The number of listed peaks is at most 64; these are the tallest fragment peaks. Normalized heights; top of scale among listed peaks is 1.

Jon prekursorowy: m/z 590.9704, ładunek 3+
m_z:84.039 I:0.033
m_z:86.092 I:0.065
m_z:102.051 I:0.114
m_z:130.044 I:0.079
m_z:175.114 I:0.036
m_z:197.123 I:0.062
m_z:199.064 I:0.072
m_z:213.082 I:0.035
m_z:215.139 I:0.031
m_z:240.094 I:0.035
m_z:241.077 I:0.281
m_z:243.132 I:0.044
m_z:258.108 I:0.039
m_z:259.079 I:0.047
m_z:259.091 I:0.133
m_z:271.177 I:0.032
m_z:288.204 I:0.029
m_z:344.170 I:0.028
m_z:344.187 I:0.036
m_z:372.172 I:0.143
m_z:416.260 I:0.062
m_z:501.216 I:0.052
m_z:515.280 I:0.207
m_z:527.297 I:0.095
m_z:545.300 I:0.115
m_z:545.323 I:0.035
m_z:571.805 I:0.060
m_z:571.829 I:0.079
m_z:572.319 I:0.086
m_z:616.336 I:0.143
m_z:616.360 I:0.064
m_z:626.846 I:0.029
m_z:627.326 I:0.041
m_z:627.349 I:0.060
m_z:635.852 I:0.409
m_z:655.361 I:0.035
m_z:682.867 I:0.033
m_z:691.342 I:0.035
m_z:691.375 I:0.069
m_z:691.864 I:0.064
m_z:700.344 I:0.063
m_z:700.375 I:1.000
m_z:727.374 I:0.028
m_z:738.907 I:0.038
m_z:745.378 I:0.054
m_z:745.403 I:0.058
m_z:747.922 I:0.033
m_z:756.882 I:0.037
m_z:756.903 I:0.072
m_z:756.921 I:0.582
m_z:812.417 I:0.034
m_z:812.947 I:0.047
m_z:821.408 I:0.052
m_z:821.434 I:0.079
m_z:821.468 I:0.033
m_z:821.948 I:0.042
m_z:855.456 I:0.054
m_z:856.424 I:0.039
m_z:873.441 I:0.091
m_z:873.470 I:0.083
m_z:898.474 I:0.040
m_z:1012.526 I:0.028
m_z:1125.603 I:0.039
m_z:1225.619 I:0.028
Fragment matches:
m/z 288.204: y2 +LR
m/z 416.260: y3 +Q
m/z 545.300: y4 +E
m/z 616.336: y5 +A
m/z 745.378: y6 +E
m/z 873.441: y7 +Q
m/z 515.280: y8^2+ +R
m/z 635.852: y10^2+ +QL
m/z 700.375: y11^2+ +E
m/z 756.903: y12^2+ +L
m/z 821.434: y13^2+ +E
m/z 259.091: b2 +(ac)-SE
m/z 372.172: b3 +L
m/z 501.216: b4 +E
m/z 898.474: b7 +QLR
m/z 271.177: y2-NH3
m/z 527.297: y4-H2O
m/z 727.374: y6-H2O
m/z 856.424: y7-NH3
m/z 1012.526: y8-NH3
m/z 1125.603: y9-NH3
m/z 626.846: y10-H2O^2+
m/z 627.326: y10-NH3^2+
m/z 691.375: y11-H2O^2+
m/z 691.864: y11-NH3^2+
m/z 812.417: y13-H2O^2+
m/z 241.077: b2-H2O
m/z 344.187: a3
m/z 215.139: int(EL-CO)
m/z 243.132: int(EL)
m/z 258.108: int(EQ)
Rank 1: (ac)-SELEQLRQEAEQLR
Confidence: 99%
Chemical formula: C73H123N23O28
Explained intensity: 61%
Bond coverage: 11 of 13
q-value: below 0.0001
Measured neutral mass: 1769.889 Da

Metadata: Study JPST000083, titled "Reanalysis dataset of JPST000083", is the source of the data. In terms of species, the sample is from Homo sapiens. Sample details: strain: 414C2 induced pluripotent stem cell line; material: cells. Peptides were generated by digestion with trypsin. The instrument used was TripleTOF 5600.